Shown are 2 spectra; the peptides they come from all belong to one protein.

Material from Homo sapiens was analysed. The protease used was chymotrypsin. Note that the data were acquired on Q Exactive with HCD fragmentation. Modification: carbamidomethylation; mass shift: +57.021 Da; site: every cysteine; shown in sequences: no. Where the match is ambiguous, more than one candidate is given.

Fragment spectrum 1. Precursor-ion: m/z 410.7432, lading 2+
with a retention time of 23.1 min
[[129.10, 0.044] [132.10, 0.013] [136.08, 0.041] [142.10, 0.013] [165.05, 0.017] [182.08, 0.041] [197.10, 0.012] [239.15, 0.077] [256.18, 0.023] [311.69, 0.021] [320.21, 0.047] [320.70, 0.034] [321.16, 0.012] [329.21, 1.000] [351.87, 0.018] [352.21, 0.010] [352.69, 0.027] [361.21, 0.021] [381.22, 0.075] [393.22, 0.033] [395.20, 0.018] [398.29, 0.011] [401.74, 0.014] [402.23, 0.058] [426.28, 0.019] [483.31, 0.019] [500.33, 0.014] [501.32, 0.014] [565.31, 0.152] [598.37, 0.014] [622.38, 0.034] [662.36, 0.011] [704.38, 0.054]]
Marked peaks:
182.08 → y1 +Y
395.20 → y3 +GR
565.31 → y5 +GI
361.21 → y6^2+ +R
256.18 → b2 +VR
426.28 → b4 +GI
483.31 → b5 +G
320.21 → b6^2+ +R
321.16 → y2-NH3
704.38 → y6-NH3
352.69 → y6-NH3^2+
239.15 → b2-NH3
622.38 → b6-NH3
311.69 → b6-NH3^2+
398.29 → a4
401.74 → prec-H2O^2+
402.23 → prec-NH3^2+
136.08 → Y immonium
Shortlist:
#1 VRGIGRY, probability 0.99

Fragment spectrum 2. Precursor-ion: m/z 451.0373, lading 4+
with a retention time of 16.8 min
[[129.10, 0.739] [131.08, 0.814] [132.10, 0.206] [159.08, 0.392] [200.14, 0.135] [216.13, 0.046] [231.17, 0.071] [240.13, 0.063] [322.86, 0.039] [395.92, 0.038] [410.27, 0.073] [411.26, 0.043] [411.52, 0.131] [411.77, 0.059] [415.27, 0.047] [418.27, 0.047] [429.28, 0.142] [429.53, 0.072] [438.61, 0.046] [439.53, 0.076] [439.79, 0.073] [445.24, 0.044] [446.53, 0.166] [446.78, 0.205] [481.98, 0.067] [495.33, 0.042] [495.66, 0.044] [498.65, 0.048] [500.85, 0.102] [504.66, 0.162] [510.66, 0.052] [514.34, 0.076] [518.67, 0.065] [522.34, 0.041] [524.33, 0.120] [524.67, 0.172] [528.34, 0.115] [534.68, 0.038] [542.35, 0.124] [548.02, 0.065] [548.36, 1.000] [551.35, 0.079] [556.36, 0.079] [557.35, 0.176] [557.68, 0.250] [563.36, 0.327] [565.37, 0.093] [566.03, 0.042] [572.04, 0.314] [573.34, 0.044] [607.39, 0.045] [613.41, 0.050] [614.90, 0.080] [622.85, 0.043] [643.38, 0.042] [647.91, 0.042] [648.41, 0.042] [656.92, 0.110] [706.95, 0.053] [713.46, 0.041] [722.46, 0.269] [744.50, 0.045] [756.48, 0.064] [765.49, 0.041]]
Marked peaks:
132.10 → y1 +L
231.17 → y2 +V
744.50 → y6
500.85 → y8^2+ +KK
565.37 → y9^2+ +E
614.90 → y10^2+ +V
410.27 → y10^3+
722.46 → y12^2+ +SK
481.98 → y12^3+
524.67 → y13^3+ +K
548.36 → y14^3+ +A
411.52 → y14^4+
572.04 → y15^3+ +A
429.28 → y15^4+
159.08 → b2 +SA
445.24 → b5 +AKS
573.34 → b6 +K
395.92 → b11^3+
438.61 → b12^3+ +K
524.33 → b14^3+ +EK
557.35 → b15^3+ +V
556.36 → y9-H2O^2+
713.46 → y12-H2O^2+
648.41 → b12-H2O^2+
131.08 → a2
446.53 → prec-H2O^4+
446.78 → prec-NH3^4+
200.14 → int(AK)
216.13 → int(KS)
415.27 → int(AKSK)
411.77 → y14^4+ isotope
429.53 → y15^4+ isotope
557.68 → b15^3+ isotope
Shortlist:
#1 SAAKSKVEKKKKEKVL, probability 0.99

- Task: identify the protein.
  Large ribosomal subunit protein eL6 (RPL6, Q02878).

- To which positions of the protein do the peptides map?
  VRGIGRY (51-57), SAAKSKVEKKKKEKVL (74-89).

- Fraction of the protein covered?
  The peptides include 23 of the 288 residues of the protein (8%).